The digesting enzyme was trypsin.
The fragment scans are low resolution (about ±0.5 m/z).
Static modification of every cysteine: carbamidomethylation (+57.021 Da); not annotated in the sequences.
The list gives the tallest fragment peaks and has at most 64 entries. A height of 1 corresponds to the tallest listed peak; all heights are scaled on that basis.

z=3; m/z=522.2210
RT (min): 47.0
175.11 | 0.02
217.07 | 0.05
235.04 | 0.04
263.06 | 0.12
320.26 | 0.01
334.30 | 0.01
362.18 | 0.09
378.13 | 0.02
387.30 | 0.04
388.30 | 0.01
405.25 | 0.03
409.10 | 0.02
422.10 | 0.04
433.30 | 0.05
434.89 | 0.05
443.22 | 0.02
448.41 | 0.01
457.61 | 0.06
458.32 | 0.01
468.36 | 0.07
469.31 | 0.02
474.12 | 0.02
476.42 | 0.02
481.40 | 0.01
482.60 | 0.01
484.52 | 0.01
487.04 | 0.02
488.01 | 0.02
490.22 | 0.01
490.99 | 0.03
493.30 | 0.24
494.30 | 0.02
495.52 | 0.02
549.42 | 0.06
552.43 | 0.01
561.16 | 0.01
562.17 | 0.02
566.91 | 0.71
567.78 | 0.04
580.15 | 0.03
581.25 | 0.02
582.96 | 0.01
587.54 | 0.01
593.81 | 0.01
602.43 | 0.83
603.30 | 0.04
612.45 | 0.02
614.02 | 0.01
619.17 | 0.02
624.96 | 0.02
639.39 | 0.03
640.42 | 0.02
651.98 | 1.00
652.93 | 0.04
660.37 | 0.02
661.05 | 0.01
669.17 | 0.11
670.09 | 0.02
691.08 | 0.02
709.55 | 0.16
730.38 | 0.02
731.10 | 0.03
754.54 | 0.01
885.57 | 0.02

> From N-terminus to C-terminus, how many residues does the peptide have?
The peptide has 13 residues.

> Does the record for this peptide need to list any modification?
None to report.

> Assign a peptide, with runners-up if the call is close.
FDVAFACDPDHDR
Probability correct: 0.99

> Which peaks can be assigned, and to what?
639.39 y5; 457.61 y7++; 493.30 y8++; 566.91 y9++; 602.43 y10++; 651.98 y11++; 709.55 y12++; 263.06 b2; 362.18 b3; 433.30 b4; 580.15 b5; 235.04 a2; 405.25 a4; 640.42 y5 M+1

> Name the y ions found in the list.
y5, y7, y8, y9, y10, y11 and y12.